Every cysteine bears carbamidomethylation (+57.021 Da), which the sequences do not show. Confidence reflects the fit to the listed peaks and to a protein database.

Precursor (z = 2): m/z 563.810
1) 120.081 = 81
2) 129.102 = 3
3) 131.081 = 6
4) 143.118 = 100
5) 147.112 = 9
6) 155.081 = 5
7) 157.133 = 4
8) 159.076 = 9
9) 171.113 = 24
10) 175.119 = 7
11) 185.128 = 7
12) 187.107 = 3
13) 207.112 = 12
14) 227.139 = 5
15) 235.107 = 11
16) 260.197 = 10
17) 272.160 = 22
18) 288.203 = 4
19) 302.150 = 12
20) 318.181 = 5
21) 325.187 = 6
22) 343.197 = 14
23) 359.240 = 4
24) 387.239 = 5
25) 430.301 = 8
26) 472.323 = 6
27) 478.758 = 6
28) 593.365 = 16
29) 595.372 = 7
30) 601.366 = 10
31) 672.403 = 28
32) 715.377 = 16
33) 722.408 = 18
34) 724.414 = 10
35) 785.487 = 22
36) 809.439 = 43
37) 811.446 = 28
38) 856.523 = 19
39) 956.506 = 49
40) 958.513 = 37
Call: GIFSEYGLLK
Confidence: 0.99
Molecular formula: C54H83N11O15; Calculated mass: 1125.6070 Da; Backbone bonds with an ion: 7 of 9; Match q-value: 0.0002; Source protein: Adenylosuccinate lyase (purB, P0AB89); Protein positions: 25-34; Organism: Escherichia coli; Order not shown by the fragments: G1-I2, G7-L8
Matched peaks:
1) 120.081 = 81 = immonium F
2) 129.102 = 3 = y1-H2O
3) 131.081 = 6 = ?
4) 143.118 = 100 = a2
5) 147.112 = 9 = y1
6) 155.081 = 5 = ?
7) 157.133 = 4 = ?
8) 159.076 = 9 = ?
9) 171.113 = 24 = b2
10) 175.119 = 7 = ?
11) 185.128 = 7 = ?
12) 187.107 = 3 = ?
13) 207.112 = 12 = internal FS-CO
14) 227.139 = 5 = ?
15) 235.107 = 11 = internal FS
16) 260.197 = 10 = y2
17) 272.160 = 22 = ?
18) 288.203 = 4 = ?
19) 302.150 = 12 = ?
20) 318.181 = 5 = b3
21) 325.187 = 6 = ?
22) 343.197 = 14 = ?
23) 359.240 = 4 = ?
24) 387.239 = 5 = ?
25) 430.301 = 8 = y4
26) 472.323 = 6 = ?
27) 478.758 = 6 = y8²⁺
28) 593.365 = 16 = y5
29) 595.372 = 7 = ?
30) 601.366 = 10 = ?
31) 672.403 = 28 = ?
32) 715.377 = 16 = ?
33) 722.408 = 18 = y6
34) 724.414 = 10 = ?
35) 785.487 = 22 = ?
36) 809.439 = 43 = y7
37) 811.446 = 28 = ?
38) 856.523 = 19 = ?
39) 956.506 = 49 = y8
40) 958.513 = 37 = ?

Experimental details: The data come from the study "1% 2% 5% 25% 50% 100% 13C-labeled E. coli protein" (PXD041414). Taxon: Escherichia coli. Recorded for this sample: material: cells; medium: M9 minimal medium with glucose; extract: TCA-acetone protein extract, FASP tryptic digest; treatment: 13C-glucose labelling; dose: 5% 13C atom abundance. Proteins were cut into peptides with trypsin. The mass spectrometer used was Orbitrap Fusion, with HCD as the fragmentation method.